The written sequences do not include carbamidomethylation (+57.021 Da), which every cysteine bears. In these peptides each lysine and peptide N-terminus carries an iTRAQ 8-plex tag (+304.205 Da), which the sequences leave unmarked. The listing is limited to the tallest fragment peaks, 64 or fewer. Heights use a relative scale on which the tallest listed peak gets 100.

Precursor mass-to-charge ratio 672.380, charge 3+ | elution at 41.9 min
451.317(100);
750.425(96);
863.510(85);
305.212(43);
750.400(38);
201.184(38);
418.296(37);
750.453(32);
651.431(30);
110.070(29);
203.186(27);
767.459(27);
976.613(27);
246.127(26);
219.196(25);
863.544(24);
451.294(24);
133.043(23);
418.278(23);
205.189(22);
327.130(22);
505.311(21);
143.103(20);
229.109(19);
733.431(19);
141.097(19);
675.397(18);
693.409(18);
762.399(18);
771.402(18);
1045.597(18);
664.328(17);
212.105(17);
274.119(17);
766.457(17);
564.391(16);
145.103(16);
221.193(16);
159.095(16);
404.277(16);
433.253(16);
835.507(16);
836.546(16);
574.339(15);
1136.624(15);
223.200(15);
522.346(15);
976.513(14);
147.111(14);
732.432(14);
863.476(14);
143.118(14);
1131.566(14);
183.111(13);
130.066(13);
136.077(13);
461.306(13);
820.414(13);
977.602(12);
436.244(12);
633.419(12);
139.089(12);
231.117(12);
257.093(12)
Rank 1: LSSTGLICIDSLK (prob. 0.90)
Modified residues: only the fixed ones
Monoisotopic mass: 2014.1594 Da
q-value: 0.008
Source protein: Fibrillin 2 (FBN2, A0ABI7Z0U3)
Residues: 883-895
Taxon: Felis catus
Precursor neutral mass: 2014.118 Da
Peak labels:
451.317(100) y1;
750.425(96) b5;
863.510(85) b6;
305.212(43) whole tag;
750.400(38) ?;
201.184(38) ?;
418.296(37) b1;
750.453(32) ?;
651.431(30) y3;
110.070(29) ?;
203.186(27) ?;
767.459(27) ?;
976.613(27) ?;
246.127(26) ?;
219.196(25) ?;
863.544(24) ?;
451.294(24) ?;
133.043(23) imm(C(cam));
418.278(23) ?;
205.189(22) ?;
327.130(22) ?;
505.311(21) ?;
143.103(20) ?;
229.109(19) ?;
733.431(19) ?;
141.097(19) ?;
675.397(18) b4-H2O;
693.409(18) b4;
762.399(18) ?;
771.402(18) ?;
1045.597(18) ?;
664.328(17) ?;
212.105(17) ?;
274.119(17) ?;
766.457(17) y4;
564.391(16) ?;
145.103(16) ?;
221.193(16) ?;
159.095(16) ?;
404.277(16) ?;
433.253(16) ?;
835.507(16) ?;
836.546(16) ?;
574.339(15) ?;
1136.624(15) b8;
223.200(15) ?;
522.346(15) ?;
976.513(14) ?;
147.111(14) ?;
732.432(14) ?;
863.476(14) ?;
143.118(14) ?;
1131.566(14) ?;
183.111(13) ?;
130.066(13) ?;
136.077(13) ?;
461.306(13) ?;
820.414(13) ?;
977.602(12) ?;
436.244(12) ?;
633.419(12) y3-H2O;
139.089(12) ?;
231.117(12) ?;
257.093(12) ?

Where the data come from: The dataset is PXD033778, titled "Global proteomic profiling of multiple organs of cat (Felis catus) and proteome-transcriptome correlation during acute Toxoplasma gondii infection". Species: Felis catus. Sample details: time: 7 days post-infection. Proteins were proteolysed with trypsin. Instrument = TripleTOF 5600.